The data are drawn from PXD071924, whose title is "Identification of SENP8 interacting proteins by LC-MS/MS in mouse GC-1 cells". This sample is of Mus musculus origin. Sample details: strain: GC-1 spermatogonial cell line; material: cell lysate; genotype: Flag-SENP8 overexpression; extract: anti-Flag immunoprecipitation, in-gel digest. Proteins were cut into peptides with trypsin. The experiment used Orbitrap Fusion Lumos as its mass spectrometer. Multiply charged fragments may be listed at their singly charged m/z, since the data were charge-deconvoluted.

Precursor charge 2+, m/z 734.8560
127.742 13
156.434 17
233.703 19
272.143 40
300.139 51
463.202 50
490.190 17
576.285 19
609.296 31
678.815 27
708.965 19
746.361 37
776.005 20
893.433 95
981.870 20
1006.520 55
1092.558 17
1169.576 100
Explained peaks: y5 at 609.296, y6 at 746.361, y7 at 893.433, y8 at 1006.520, y9 at 1169.576, b2 at 300.139, b3 at 463.202, b4 at 576.285, a2 at 272.143
Assignment: [Delta:H(2)C(2)]-IC[Carbamidomethyl]YIFHETFGR (very likely)
Modified residues: an acetaldehyde adduct on the N-terminus and carbamidomethylation on C2 | Calculated mass: 1467.6969 Da | Share of listed intensity explained: 74% | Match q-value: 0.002 | Species: Mus musculus | Measured neutral mass: 1467.697 Da | Residues whose order the peaks leave open: I1-C2, E7-R11